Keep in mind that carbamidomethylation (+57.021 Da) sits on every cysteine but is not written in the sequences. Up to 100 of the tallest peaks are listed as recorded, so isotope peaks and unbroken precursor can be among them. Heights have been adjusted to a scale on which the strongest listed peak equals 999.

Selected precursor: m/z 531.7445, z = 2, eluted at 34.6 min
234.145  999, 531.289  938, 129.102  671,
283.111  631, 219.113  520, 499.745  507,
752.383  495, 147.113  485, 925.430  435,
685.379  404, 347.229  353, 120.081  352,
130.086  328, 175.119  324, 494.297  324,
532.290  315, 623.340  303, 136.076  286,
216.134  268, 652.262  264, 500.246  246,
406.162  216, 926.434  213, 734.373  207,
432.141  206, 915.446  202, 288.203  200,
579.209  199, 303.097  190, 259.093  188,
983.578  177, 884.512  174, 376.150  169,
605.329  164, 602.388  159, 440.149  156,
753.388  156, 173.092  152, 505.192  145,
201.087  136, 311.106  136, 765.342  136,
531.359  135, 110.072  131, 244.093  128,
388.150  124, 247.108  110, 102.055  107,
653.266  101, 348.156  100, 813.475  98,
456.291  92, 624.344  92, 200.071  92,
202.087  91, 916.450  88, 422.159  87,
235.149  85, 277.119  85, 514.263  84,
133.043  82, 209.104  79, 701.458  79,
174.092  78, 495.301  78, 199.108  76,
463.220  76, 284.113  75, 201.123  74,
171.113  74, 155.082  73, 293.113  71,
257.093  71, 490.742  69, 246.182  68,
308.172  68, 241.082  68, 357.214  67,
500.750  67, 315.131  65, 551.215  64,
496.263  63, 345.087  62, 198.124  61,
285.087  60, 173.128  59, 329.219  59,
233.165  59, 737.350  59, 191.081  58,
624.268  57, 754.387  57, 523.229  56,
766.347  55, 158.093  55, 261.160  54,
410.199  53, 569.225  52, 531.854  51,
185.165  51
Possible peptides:
* M[Oxidation]YEEFLSK | 0.99
Chemical formula: C48H71N9O16S
Monoisotopic mass: 1061.4739 Da
Share of listed intensity explained: 54%
Bond coverage: 7 of 7
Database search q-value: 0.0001
Peak labels:
102.06  Imm-E
120.08  Imm-F
129.10  y1-H2O+
130.09  y1-NH3+
136.08  Imm-Y
147.11  y1+
216.13  y2-H2O+
234.15  y2+
235.15  y2+ isotope
247.11  b2-CH4SO+
283.11  a2+
284.11  a2+ isotope
311.11  b2+
329.22  y3-H2O+
347.23  y3+
376.15  b3-CH4SO+
388.15  int. EEF-H2O
406.16  int. EEF
422.16  int. YEE
440.15  b3+
494.30  y4+
495.30  y4+ isotope
499.75  p-CH4SO++
500.25  p-CH4SO++ isotope
500.75  p-CH4SO++ 2nd isotope
505.19  b4-CH4SO+
523.23  p-NH3++
569.23  int. YEEF
605.33  y5-H2O+
623.34  y5+
624.34  y5+ isotope
652.26  b5-CH4SO+
653.27  b5-CH4SO+ isotope
734.37  y6-H2O+
752.38  y6+
753.39  y6+ isotope
754.39  y6+ 2nd isotope
765.34  b6-CH4SO+
766.35  b6-CH4SO+ isotope
915.45  y7+
916.45  y7+ isotope

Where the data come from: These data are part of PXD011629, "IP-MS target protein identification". The sample: material: SDS-PAGE gel band of immunoprecipitate; treatment: immunoprecipitation with monoclonal antibody; extract: antibody pull-down, in-gel digest. Proteins were cut into peptides with trypsin. Precursor fragmentation: HCD.